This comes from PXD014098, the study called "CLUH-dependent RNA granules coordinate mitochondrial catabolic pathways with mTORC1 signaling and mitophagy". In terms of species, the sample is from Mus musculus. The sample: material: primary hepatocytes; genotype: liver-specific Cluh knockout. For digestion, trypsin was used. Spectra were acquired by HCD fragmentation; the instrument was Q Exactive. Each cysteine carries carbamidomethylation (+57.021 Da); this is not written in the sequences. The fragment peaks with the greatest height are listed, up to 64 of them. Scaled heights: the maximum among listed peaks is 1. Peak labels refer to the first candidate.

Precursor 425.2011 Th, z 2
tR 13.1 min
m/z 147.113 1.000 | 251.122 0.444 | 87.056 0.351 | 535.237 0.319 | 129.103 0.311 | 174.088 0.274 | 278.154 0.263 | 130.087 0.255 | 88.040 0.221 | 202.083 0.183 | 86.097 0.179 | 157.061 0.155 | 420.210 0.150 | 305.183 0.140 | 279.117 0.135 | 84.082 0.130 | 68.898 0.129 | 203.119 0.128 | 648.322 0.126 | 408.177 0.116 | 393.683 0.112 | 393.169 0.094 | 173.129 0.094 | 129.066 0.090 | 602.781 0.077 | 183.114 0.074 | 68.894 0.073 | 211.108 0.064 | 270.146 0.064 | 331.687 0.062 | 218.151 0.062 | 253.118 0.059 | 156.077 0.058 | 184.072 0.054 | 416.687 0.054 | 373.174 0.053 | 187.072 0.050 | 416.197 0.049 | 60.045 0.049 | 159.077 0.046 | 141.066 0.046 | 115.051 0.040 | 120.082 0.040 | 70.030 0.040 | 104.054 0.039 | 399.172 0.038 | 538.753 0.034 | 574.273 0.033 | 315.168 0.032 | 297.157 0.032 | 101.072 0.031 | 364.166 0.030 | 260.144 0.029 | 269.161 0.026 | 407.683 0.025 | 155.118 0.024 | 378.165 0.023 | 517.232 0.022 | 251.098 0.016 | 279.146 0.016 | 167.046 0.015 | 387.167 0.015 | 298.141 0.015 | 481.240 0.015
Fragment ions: 147.113 is y1, 218.151 is y2, 305.183 is y3, 420.210 is y4, 535.237 is y5, 648.322 is y6, 202.083 is b2, 315.168 is b3, 129.103 is y1-H2O, 130.087 is y1-NH3, 517.232 is y5-H2O, 184.072 is b2-H2O, 297.157 is b3-H2O, 298.141 is b3-NH3, 87.056 is a1, 174.088 is a2, 416.197 is prec-H2O²⁺, 416.687 is prec-NH3²⁺, 141.066 is internal SA-H2O, 159.077 is internal SA, 60.045 is Imm-S, 84.082 is Imm-K-NH3, 86.097 is Imm-L/I, 88.040 is Imm-D
Putative peptide: NSLDDSAK - secure, 99%
Chemical formula: C33H56N10O16
Calculated monoisotopic mass: 848.3876 Da
Bond coverage: 6 of 7
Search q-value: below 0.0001
Observed mass: 848.388 Da